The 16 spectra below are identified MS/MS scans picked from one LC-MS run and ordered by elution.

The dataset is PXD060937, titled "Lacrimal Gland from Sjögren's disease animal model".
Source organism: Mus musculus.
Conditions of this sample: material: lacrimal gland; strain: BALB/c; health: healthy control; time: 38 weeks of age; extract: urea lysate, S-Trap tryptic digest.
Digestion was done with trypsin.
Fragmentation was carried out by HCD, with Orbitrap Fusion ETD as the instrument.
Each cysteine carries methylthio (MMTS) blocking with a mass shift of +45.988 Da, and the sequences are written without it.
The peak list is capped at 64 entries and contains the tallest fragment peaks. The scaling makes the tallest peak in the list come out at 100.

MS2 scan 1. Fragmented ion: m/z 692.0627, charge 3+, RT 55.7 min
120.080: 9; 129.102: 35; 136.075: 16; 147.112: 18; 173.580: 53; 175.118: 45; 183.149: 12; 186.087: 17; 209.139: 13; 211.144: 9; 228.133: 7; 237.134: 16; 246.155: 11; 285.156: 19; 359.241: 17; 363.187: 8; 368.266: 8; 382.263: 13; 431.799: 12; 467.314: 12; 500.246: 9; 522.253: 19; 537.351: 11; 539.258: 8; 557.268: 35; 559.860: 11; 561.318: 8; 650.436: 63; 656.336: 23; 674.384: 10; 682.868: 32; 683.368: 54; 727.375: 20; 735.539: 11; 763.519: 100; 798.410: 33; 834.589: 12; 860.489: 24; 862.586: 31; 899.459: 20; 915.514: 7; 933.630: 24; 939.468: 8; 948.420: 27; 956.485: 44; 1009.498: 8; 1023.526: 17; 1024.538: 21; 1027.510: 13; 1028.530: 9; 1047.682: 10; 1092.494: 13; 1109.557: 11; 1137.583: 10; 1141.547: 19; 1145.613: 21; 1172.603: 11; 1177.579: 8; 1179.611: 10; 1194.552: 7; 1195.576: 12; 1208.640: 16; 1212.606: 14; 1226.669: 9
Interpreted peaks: [(147.112, "y1"), (363.187, "y3"), (500.246, "y4"), (557.268, "y5"), (656.336, "y6"), (727.375, "y7"), (798.410, "y8"), (899.459, "y9"), (956.485, "y10"), (1027.510, "y11"), (1141.547, "y12"), (1212.606, "y13"), (537.351, "b5"), (650.436, "b6"), (763.519, "b7"), (382.263, "b7 2+"), (862.586, "b8"), (431.799, "b8 2+"), (933.630, "b9"), (467.314, "b9 2+"), (1047.682, "b10"), (559.860, "b11 2+"), (129.102, "y1-H2O"), (539.258, "y5-H2O"), (939.468, "y10-NH3"), (1009.498, "y11-H2O"), (1195.576, "y13-NH3"), (834.589, "a8"), (183.149, "int. LP-CO"), (186.087, "int. AN"), (211.144, "int. LP"), (228.133, "int. AVG"), (285.156, "int. VAN")]
Best match: GRLPLLLVANAGTAAVGHTDK 0.99

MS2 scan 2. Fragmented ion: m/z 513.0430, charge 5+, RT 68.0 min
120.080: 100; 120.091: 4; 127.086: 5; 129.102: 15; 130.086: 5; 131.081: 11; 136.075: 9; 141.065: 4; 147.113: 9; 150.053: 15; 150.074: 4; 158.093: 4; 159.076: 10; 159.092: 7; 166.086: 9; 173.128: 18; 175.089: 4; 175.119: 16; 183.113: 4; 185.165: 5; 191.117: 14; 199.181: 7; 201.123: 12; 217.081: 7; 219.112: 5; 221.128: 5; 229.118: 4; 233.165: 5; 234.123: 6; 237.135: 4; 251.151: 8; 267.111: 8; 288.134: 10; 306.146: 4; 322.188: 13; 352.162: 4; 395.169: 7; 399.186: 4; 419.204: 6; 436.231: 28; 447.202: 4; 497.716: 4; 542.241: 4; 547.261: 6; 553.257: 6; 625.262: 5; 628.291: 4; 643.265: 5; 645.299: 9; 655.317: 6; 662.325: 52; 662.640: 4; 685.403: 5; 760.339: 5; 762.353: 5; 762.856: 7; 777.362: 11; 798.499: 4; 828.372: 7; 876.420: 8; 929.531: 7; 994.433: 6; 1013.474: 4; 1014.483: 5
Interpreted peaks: [(175.119, "y1"), (322.188, "y2"), (436.231, "y3"), (662.325, "y5"), (876.420, "y7"), (1013.474, "y8"), (828.372, "y13 2+"), (159.076, "b2"), (306.146, "b3"), (158.093, "y1-NH3"), (419.204, "y3-NH3"), (547.261, "y4-H2O"), (645.299, "y5-NH3"), (141.065, "b2-H2O"), (288.134, "b3-H2O"), (131.081, "a2"), (173.128, "int. SL-CO"), (183.113, "int. SL-H2O"), (191.117, "int. FA-CO"), (201.123, "int. SL"), (217.081, "int. SE"), (219.112, "int. FA"), (237.135, "int. HV"), (251.151, "int. LH"), (352.162, "int. HVD"), (120.080, "F immonium"), (1014.483, "y8 13C")]
Best match: GTFASLSELHCDKLHVDPENFR 0.90

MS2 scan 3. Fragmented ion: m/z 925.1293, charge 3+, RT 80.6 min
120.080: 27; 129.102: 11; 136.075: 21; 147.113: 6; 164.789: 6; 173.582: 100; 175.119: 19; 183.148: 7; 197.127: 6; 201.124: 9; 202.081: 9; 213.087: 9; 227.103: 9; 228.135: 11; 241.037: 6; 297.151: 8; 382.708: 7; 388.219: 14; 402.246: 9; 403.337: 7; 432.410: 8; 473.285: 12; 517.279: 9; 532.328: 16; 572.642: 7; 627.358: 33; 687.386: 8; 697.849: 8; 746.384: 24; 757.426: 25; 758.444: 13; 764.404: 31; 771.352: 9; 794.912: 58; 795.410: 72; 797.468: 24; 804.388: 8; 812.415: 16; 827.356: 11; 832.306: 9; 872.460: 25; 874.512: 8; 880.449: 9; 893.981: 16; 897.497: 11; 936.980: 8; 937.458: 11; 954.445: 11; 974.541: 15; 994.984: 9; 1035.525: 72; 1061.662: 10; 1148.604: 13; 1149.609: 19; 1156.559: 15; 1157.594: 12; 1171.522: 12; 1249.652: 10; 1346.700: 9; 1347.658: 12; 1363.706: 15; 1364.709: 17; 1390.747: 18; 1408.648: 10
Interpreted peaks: [(175.119, "y1"), (473.285, "y4"), (757.426, "y7"), (872.460, "y8"), (1035.525, "y9"), (1148.604, "y10"), (1249.652, "y11"), (1363.706, "y12"), (201.124, "b2"), (764.404, "b7"), (382.708, "b7 2+"), (974.541, "b9"), (746.384, "b7-H2O"), (804.388, "b15-H2O 2+"), (136.075, "Y immonium"), (1364.709, "y12 13C")]
Best match: VTGLHQQPLCTSVNTIYDNAVQGLR 0.90

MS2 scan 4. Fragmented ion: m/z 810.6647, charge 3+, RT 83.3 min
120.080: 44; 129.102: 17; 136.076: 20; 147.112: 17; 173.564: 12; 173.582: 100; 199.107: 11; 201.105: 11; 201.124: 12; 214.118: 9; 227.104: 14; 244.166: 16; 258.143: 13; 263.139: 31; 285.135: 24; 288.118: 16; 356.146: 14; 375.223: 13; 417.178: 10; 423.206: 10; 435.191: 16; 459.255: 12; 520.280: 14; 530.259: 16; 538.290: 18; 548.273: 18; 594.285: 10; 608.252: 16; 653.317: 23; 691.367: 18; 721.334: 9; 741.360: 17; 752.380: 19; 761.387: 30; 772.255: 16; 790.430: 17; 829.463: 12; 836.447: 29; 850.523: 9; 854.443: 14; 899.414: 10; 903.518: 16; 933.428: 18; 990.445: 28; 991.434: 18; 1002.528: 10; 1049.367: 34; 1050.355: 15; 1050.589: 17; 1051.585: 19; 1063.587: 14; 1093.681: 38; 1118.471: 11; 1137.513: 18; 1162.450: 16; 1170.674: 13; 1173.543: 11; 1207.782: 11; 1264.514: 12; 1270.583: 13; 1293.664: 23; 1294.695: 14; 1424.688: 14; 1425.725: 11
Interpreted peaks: [(147.112, "y1"), (459.255, "y5"), (608.252, "y6"), (721.334, "y7"), (933.428, "y9"), (990.445, "y10"), (1137.513, "y11"), (772.255, "b7"), (1049.367, "b9"), (1162.450, "b10"), (129.102, "y1-H2O"), (356.146, "a3"), (417.178, "int. FGPD"), (120.080, "F immonium"), (136.076, "Y immonium")]
Best match: DMHGDSEYNIMFGPDICGPGTK 0.90

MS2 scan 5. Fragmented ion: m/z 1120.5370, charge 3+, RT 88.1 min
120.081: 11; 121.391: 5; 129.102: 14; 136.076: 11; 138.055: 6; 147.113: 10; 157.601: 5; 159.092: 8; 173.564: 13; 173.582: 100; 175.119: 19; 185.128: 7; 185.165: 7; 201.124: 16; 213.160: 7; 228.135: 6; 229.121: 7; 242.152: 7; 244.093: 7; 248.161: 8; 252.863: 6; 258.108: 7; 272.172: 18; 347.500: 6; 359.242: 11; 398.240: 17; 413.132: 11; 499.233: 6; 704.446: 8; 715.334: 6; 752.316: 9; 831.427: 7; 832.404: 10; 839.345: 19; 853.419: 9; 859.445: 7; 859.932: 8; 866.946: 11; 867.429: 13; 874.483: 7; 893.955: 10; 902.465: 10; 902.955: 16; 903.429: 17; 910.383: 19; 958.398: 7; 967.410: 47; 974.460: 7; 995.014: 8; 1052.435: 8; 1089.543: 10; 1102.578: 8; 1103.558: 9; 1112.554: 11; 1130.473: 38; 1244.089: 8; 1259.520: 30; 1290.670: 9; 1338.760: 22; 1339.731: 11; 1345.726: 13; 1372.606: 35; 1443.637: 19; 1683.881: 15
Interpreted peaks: [(175.119, "y1"), (359.242, "y3"), (752.316, "y6"), (839.345, "y7"), (910.383, "y8"), (967.410, "y9"), (1130.473, "y10"), (1259.520, "y11"), (1372.606, "y12"), (1443.637, "y13"), (213.160, "b2"), (704.446, "b7"), (831.427, "b17 2+"), (866.946, "b18 2+"), (902.465, "b19 2+"), (229.121, "y4-NH3 2+"), (893.955, "b19-NH3 2+"), (185.165, "a2"), (242.152, "int. LGA"), (136.076, "Y immonium")]
Best match: VLGAHILGPGAGEM[Oxidation]VNEAALALEYGASCEDIAR 0.90

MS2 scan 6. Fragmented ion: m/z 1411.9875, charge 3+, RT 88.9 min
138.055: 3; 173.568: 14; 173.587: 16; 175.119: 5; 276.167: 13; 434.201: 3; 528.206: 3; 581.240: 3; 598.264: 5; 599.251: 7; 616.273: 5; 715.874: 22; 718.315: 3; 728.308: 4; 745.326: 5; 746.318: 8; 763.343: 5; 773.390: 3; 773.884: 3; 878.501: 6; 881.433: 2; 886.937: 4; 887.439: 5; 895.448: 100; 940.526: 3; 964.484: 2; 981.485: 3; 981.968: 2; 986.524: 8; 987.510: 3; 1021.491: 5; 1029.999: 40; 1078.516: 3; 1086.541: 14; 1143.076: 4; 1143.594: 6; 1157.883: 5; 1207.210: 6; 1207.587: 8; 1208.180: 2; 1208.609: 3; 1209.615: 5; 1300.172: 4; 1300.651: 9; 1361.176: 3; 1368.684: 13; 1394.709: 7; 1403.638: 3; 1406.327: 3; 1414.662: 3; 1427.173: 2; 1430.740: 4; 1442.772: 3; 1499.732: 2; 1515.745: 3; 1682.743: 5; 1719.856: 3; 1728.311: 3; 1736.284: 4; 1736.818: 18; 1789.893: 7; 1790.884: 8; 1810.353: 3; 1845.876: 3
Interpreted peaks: [(175.119, "y1"), (276.167, "y2"), (986.524, "y9"), (1430.740, "y13"), (715.874, "y13 2+"), (773.390, "y14 2+"), (1789.893, "y16"), (895.448, "y16 2+"), (981.485, "y18 2+"), (1029.999, "y19 2+"), (1086.541, "y20 2+"), (1143.076, "y21 2+"), (1300.172, "y23 2+"), (1368.684, "y24 2+"), (1499.732, "y26 2+"), (616.273, "b7"), (763.343, "b8"), (886.937, "y16-NH3 2+"), (1021.491, "y19-NH3 2+"), (528.206, "b6-NH3"), (598.264, "b7-H2O"), (599.251, "b7-NH3"), (745.326, "b8-H2O"), (746.318, "b8-NH3"), (1406.327, "precursor-NH3 3+"), (887.439, "y16-NH3 2+ 13C"), (1790.884, "y16 13C")]
Best match: SNTGGQAFPQCVFDHWQILPGDPFDNSSRPSQVVAETR 0.90

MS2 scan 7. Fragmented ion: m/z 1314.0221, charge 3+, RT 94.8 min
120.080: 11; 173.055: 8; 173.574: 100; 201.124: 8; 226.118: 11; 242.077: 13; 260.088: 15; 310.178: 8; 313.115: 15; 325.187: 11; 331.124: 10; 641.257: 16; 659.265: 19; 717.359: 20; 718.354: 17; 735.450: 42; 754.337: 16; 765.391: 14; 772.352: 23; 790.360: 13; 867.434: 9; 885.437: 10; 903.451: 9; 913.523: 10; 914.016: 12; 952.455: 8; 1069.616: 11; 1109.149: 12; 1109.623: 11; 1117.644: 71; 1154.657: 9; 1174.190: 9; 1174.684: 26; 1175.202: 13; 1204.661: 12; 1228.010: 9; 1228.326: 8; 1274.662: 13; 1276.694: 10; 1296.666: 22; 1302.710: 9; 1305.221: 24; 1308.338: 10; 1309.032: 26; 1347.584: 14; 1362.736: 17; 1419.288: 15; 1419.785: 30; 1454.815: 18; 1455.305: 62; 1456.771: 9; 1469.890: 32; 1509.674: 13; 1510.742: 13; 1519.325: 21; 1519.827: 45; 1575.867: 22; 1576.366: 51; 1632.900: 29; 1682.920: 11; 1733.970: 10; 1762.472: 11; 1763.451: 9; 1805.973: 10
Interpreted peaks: [(310.178, "y2"), (1469.890, "y12"), (735.450, "y12 2+"), (1117.644, "y19 2+"), (1174.190, "y20 2+"), (1305.221, "y22 2+"), (1362.736, "y23 2+"), (1419.288, "y24 2+"), (1454.815, "y25 2+"), (1519.325, "y26 2+"), (1575.867, "y27 2+"), (1682.920, "y29 2+"), (173.055, "b2"), (260.088, "b3"), (331.124, "b4"), (790.360, "b9"), (903.451, "b10"), (1109.149, "y19-NH3 2+"), (242.077, "b3-H2O"), (313.115, "b4-H2O"), (659.265, "b8-H2O"), (772.352, "b9-H2O"), (885.437, "b10-H2O"), (1308.338, "precursor-NH3 3+"), (1419.785, "y24 2+ 13C"), (1519.827, "y26 2+ 13C"), (1576.366, "y27 2+ 13C")]
Best match: DGSASGTTLLEALDCILPPTRPTDKPLRLPLQDVYK 0.90

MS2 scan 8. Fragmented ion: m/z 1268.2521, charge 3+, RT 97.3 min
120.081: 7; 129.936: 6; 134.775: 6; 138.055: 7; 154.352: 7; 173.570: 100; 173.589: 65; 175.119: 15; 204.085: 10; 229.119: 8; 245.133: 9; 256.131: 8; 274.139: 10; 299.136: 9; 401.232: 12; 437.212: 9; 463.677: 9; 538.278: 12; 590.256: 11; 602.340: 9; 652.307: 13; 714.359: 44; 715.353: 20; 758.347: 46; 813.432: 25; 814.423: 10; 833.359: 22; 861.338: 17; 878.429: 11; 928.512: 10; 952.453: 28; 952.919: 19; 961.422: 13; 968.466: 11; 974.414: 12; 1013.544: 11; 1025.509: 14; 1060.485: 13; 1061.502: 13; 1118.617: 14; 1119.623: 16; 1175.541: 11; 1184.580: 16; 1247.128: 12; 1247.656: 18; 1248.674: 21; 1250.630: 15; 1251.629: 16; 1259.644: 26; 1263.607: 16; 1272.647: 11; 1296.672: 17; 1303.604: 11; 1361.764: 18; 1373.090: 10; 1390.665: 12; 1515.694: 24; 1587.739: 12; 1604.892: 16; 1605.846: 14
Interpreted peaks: [(175.119, "y1"), (590.256, "y5"), (833.359, "y7"), (961.422, "y8"), (1060.485, "y9"), (1303.604, "y11"), (652.307, "y11 2+"), (1515.694, "y13"), (758.347, "y13 2+"), (245.133, "b2"), (401.232, "b3"), (714.359, "b6"), (813.432, "b7"), (1025.509, "b9"), (1296.672, "b12")]
Best match: IMRPTDVPDTGLLCDLLWSDPDKDVQGWGENDR 0.90

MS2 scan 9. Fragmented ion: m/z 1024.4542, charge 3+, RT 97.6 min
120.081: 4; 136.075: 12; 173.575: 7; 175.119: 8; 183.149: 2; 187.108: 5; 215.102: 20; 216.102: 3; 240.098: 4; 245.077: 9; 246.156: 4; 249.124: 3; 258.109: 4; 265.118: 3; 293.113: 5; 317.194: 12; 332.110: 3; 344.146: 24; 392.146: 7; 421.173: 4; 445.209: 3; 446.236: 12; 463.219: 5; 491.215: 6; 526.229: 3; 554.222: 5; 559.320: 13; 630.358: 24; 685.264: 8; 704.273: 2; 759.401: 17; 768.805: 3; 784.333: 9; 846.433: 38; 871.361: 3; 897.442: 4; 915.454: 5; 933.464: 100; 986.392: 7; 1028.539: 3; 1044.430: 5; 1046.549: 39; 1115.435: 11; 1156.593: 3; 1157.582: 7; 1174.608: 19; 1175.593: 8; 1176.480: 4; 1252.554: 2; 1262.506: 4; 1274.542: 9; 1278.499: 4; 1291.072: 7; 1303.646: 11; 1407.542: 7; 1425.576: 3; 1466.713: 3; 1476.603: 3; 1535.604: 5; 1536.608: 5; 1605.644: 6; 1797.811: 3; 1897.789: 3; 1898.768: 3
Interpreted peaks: [(175.119, "y1"), (246.156, "y2"), (317.194, "y3"), (446.236, "y4"), (559.320, "y5"), (630.358, "y6"), (759.401, "y7"), (846.433, "y8"), (933.464, "y9"), (1046.549, "y10"), (1174.608, "y11"), (1303.646, "y12"), (1466.713, "y13"), (1797.811, "y16"), (1291.072, "y23 2+"), (215.102, "b2"), (344.146, "b3"), (491.215, "b4"), (1044.430, "b9"), (1274.542, "b11"), (1476.603, "b13"), (1605.644, "b14"), (915.454, "y9-H2O"), (1028.539, "y10-H2O"), (1156.593, "y11-H2O"), (1157.582, "y11-NH3"), (187.108, "a2"), (463.219, "a4"), (240.098, "int. EQ-H2O"), (245.077, "int. DE"), (258.109, "int. EQ"), (265.118, "int. EY-CO"), (293.113, "int. EY"), (332.110, "int. SDE"), (392.146, "int. DEF"), (421.173, "int. YEQ"), (554.222, "int. PLCGH"), (685.264, "int. PLCGHM"), (120.081, "F immonium"), (136.075, "Y immonium")]
Best match: VDEFPLCGHMVSDEYEQLSSEALEAAR 0.99

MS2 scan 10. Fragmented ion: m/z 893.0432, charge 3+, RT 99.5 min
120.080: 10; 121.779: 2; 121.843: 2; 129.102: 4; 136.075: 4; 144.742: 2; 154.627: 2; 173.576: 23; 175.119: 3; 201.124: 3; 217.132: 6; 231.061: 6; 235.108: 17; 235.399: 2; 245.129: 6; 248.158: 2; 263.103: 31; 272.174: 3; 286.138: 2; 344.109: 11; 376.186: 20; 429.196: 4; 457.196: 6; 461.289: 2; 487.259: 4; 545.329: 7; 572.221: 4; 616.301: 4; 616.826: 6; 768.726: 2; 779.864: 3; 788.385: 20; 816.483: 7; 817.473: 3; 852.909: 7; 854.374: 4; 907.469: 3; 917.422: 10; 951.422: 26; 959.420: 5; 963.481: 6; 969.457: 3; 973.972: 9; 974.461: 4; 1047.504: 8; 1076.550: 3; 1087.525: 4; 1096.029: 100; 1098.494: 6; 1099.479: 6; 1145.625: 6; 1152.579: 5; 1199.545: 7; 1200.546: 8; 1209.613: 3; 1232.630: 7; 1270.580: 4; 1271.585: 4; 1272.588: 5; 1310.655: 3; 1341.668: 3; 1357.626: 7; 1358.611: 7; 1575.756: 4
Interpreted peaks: [(175.119, "y1"), (854.374, "y7"), (951.422, "y8"), (1098.494, "y9"), (1199.545, "y10"), (1270.580, "y11"), (1357.626, "y12"), (344.109, "b3"), (457.196, "b4"), (572.221, "b5"), (120.080, "F immonium"), (1200.546, "y10 13C"), (1271.585, "y11 13C"), (1272.588, "y11 13C2")]
Best match: [Acetyl]-ADDLDFETGDAGASATFPMQCSALR 0.90

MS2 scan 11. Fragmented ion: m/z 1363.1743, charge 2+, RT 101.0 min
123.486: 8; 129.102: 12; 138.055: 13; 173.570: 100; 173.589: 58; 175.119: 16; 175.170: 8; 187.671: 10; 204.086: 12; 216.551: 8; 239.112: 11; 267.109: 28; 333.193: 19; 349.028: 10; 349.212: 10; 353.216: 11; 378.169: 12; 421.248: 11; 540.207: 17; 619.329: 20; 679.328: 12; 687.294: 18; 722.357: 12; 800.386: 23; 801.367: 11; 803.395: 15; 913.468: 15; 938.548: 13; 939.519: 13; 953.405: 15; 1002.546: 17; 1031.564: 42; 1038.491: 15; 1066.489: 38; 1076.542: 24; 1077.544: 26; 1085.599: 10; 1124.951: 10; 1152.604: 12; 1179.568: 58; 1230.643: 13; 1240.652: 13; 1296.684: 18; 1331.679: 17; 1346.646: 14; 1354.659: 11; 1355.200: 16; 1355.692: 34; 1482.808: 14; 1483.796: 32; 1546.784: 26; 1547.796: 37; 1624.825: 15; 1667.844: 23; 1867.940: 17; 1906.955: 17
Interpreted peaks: [(333.193, "y2"), (679.328, "y5"), (1002.546, "y8"), (1546.784, "y12"), (267.109, "b2"), (619.329, "b6"), (953.405, "b9"), (1066.489, "b10"), (1179.568, "b11"), (129.102, "y1-H2O"), (938.548, "y8-CH4SO"), (239.112, "a2"), (1038.491, "a10"), (1354.659, "precursor-NH3 2+"), (1547.796, "y12 13C")]
Best match: HEPVGVCGQIIPWNFPLLM[Oxidation]QAWK 0.90

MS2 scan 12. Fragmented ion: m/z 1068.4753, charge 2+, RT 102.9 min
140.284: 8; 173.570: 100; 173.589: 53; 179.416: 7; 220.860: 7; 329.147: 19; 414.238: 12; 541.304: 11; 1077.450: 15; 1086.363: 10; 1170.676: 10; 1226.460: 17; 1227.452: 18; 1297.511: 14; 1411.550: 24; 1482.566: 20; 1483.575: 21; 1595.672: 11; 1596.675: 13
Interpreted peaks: [(1077.450, "y9"), (1226.460, "y10"), (1297.511, "y11"), (1411.550, "y12"), (1482.566, "y13"), (1595.672, "y14"), (329.147, "b4"), (541.304, "b6"), (1483.575, "y13 13C"), (1596.675, "y14 13C")]
Best match: DVGGIVLANACGPCIGQWDR 0.90

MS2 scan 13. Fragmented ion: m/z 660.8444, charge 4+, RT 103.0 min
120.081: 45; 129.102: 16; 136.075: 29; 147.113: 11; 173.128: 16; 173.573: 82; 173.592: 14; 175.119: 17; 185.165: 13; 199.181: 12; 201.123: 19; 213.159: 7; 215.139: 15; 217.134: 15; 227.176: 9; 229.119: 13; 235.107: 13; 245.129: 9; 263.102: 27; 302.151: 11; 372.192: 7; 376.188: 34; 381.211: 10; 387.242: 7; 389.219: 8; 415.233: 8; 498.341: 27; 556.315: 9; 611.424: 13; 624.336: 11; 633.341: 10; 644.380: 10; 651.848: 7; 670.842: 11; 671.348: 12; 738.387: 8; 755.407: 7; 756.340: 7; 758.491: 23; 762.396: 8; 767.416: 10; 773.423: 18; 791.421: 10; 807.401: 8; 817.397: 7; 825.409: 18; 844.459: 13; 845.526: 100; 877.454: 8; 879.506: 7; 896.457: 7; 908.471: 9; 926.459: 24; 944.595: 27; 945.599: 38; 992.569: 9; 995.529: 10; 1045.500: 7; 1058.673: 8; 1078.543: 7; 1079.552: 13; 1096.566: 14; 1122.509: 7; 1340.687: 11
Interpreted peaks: [(147.113, "y1"), (381.211, "y3"), (624.336, "y6"), (738.387, "y7"), (825.409, "y8"), (926.459, "y9"), (1096.566, "y11"), (1340.687, "y13"), (670.842, "y13 2+"), (389.219, "b3"), (644.380, "b6"), (773.423, "b7"), (844.459, "b8"), (129.102, "y1-H2O"), (807.401, "y8-H2O"), (1078.543, "y11-H2O"), (372.192, "b3-NH3"), (556.315, "b5-NH3"), (755.407, "b7-H2O"), (302.151, "int. PFG"), (415.233, "int. IPFG"), (120.081, "F immonium"), (671.348, "y13 2+ 13C")]
Best match: QFLLAAEAIDDIPFGITSNSGVFSK 0.99
Probable co-eluting peptide: FDLVSFIPLLR (2+), giving y1 175.119, b2 263.102, b3 376.188, y4 498.341, y5 611.424, y6 758.491, y7 845.526, y8 944.595

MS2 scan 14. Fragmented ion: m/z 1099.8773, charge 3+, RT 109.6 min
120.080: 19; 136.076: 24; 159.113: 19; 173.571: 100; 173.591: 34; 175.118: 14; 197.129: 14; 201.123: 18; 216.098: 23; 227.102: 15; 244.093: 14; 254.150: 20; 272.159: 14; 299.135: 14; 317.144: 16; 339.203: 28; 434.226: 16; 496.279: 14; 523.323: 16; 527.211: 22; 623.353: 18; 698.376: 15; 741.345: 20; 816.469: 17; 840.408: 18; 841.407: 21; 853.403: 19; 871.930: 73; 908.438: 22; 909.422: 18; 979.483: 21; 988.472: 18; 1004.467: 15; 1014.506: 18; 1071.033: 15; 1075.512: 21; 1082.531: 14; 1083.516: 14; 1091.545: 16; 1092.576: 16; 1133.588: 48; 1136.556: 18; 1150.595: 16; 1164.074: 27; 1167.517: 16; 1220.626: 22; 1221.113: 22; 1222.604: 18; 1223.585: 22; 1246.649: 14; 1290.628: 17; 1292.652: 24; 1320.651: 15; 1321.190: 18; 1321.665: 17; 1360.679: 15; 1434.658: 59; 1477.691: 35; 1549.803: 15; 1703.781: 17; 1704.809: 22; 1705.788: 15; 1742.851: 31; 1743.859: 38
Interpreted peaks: [(434.226, "y4"), (908.438, "y8"), (979.483, "y9"), (1092.576, "y10"), (1223.585, "y11"), (1360.679, "y12"), (1742.851, "y16"), (871.930, "y16 2+"), (1014.506, "y19 2+"), (1071.033, "y20 2+"), (1164.074, "y22 2+"), (1220.626, "y23 2+"), (1320.651, "y25 2+"), (201.123, "y2-NH3"), (527.211, "b6-H2O"), (741.345, "b8-H2O"), (840.408, "b9-H2O"), (159.113, "a2"), (244.093, "int. DAG"), (1743.859, "y16 13C")]
Best match: SVDDAGITVIGELGLDPGLDHMLAMETIDTAK 0.90

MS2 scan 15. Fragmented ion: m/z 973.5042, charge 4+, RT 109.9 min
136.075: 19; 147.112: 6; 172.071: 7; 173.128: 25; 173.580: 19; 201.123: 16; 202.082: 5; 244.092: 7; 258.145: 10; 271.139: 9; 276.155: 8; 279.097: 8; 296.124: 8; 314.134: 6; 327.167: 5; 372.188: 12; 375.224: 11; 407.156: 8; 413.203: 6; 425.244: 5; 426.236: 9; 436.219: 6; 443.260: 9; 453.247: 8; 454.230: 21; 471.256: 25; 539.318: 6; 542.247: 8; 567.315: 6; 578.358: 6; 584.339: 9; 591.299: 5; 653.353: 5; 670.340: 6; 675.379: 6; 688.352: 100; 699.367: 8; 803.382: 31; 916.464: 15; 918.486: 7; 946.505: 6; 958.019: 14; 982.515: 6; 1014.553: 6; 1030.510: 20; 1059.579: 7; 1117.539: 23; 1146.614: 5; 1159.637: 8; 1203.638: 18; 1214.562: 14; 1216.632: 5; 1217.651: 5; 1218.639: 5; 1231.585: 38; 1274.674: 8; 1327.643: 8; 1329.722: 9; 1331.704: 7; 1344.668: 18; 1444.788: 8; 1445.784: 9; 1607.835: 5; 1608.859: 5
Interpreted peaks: [(147.112, "y1"), (276.155, "y2"), (375.224, "y3"), (591.299, "y5"), (688.352, "y6"), (803.382, "y7"), (916.464, "y8"), (1030.510, "y9"), (1117.539, "y10"), (1231.585, "y11"), (1344.668, "y12"), (201.123, "b2"), (258.145, "b3"), (372.188, "b4"), (471.256, "b5"), (584.339, "b6"), (699.367, "b7"), (958.019, "b19 2+"), (1014.553, "b20 2+"), (670.340, "y6-H2O"), (1214.562, "y11-NH3"), (1327.643, "y12-NH3"), (453.247, "b5-H2O"), (454.230, "b5-NH3"), (567.315, "b6-NH3"), (173.128, "a2"), (443.260, "a5"), (172.071, "int. GN"), (202.082, "int. NS"), (244.092, "int. DQ"), (271.139, "int. GNV"), (279.097, "int. YD"), (296.124, "int. PSE-H2O"), (314.134, "int. PSE"), (407.156, "int. YDQ"), (413.203, "int. LDPS"), (542.247, "int. PSEVE"), (675.379, "int. PLDVIH"), (136.075, "Y immonium")]
Best match: SLGNVIDPLDVIHGVSLQGLYDQLLNSNLDPSEVEK 0.99

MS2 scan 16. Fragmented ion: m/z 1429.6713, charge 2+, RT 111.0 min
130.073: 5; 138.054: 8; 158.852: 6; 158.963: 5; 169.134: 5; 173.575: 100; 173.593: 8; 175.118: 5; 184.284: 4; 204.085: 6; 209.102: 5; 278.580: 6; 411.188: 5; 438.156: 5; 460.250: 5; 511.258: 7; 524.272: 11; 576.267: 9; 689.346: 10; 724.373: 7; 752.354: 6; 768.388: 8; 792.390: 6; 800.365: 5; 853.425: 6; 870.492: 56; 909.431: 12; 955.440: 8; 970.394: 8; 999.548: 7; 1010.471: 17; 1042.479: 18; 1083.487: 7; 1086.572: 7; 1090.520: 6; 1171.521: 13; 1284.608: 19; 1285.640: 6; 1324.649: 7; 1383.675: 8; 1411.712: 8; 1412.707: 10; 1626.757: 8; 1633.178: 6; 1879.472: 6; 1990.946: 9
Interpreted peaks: [(175.118, "y1"), (438.156, "y3"), (792.390, "y6"), (955.440, "y7"), (1042.479, "y8"), (1171.521, "y9"), (1284.608, "y10"), (1383.675, "y11"), (1626.757, "y13"), (768.388, "b8"), (169.134, "a2")]
Best match: VPSGGQELTSEFNEVLESYQLLCNR 0.90